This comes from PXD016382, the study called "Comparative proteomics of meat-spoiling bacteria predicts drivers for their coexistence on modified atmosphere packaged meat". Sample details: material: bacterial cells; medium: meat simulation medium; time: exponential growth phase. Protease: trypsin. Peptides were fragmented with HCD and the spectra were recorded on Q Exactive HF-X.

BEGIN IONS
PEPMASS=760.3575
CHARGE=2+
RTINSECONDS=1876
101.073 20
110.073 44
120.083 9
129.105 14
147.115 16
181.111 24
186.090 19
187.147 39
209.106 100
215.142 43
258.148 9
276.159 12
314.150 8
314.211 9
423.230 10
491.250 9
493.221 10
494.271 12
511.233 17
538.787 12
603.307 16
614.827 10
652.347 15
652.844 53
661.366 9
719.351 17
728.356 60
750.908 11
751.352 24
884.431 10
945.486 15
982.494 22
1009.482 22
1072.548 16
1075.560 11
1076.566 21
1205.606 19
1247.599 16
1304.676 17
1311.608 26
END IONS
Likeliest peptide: HASNTPM[Oxidation]AAEAFEK, 90%
Modifications: oxidation on M7
Chemical formula: C64H98N18O23S
Share of listed intensity explained: 50%
Bonds covered: 6 of 13
Neutral mass: 1518.700 Da
Fragment matches:
110.073,H immonium
120.083,F immonium
129.105,y1-H2O
147.115,y1
181.111,a2
209.106,b2
258.148,y2-H2O
276.159,y2
423.230,y3
493.221,b5-H2O
494.271,y4
511.233,b5
728.356,prec-CH4SO²⁺
751.352,prec-H2O²⁺
945.486,y9-CH4SO
1009.482,y9
1311.608,y12